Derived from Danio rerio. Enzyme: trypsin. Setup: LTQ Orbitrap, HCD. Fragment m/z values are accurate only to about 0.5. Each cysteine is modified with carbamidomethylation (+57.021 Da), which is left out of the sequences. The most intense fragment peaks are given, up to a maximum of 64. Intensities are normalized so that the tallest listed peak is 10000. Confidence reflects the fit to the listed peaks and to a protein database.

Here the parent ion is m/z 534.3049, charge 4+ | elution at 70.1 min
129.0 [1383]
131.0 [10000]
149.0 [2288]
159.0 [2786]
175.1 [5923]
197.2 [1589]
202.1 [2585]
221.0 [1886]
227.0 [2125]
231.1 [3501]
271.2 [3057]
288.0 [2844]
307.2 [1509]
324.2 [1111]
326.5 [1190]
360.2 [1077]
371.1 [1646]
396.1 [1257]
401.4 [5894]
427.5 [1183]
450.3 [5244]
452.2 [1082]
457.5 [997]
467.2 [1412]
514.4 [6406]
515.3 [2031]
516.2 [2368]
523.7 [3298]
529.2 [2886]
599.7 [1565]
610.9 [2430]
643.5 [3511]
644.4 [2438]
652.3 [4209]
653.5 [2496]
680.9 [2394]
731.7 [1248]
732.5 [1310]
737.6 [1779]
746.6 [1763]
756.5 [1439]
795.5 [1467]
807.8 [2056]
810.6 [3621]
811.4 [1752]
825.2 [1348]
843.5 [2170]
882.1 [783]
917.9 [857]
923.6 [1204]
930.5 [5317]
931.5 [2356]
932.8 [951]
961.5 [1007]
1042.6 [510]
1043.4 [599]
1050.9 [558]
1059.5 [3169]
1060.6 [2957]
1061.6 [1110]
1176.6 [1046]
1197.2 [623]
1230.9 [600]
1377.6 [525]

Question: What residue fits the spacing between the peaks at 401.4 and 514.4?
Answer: The observed gap, 113.0, agrees with the residue mass of leucine or isoleucine (L/I), 113.1.

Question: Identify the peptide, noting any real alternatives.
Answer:
  SALGRPLDKHESSLEILLR, probability 0.99

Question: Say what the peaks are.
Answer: a2 131.0 | b2 159.0 | y1 175.1 | y2-NH3 271.2 | y2 288.0 | y3 401.4 | b5-H2O 467.2 | y4 514.4 | y4 isotope 515.3 | y5 643.5 | b13-H2O^2 680.9 | b14-H2O^2 737.6 | b14^2 746.6 | y6 756.5 | b8 or b15^2 810.6 | y7 843.5 | y8 930.5 | y8 isotope 931.5 | y9-NH3 1042.6 | y9 1059.5